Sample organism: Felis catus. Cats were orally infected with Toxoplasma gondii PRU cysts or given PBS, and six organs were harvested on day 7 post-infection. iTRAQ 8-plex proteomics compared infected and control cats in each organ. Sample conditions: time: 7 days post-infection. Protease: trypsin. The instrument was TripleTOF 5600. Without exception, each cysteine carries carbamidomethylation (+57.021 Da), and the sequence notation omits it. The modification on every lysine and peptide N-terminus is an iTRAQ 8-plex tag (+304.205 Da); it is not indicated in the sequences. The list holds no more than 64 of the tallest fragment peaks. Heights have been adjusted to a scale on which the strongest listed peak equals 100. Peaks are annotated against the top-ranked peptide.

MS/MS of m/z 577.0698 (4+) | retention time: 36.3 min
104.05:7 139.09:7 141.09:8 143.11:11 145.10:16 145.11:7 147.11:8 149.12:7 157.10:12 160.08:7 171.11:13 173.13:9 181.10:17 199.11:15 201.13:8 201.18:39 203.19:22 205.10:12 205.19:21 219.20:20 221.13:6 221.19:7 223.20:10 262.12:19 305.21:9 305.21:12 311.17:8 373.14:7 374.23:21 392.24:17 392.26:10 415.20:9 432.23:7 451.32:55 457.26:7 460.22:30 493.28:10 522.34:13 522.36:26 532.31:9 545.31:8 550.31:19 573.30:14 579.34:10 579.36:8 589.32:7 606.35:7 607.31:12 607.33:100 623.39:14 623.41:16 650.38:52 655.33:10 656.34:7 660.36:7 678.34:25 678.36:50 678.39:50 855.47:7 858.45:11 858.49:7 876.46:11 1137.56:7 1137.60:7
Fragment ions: 451.32 [y1], 522.36 [y2], 623.41 [y3], 392.24 [b1], 550.31 [b3], 607.33 [b4], 678.36 [b5], 876.46 [b7], 1137.60 [b9], 532.31 [b3-18], 589.32 [b4-18], 660.36 [b5-18], 858.45 [b7-18], 579.34 [a4], 650.38 [a5], 573.30 [int PTFNI], 104.05 [immonium M], 305.21 [tag ion]
Peptide call: STGGAPTFNITVTMTAK, confident, 99%
Share of listed intensity explained: 42%
Bonds covered: 9 of 16
Species: Felis catus
Precursor neutral mass: 2304.250 Da
Order taken from the database: T2-G3, P6-T7, F8-N9, I10-M14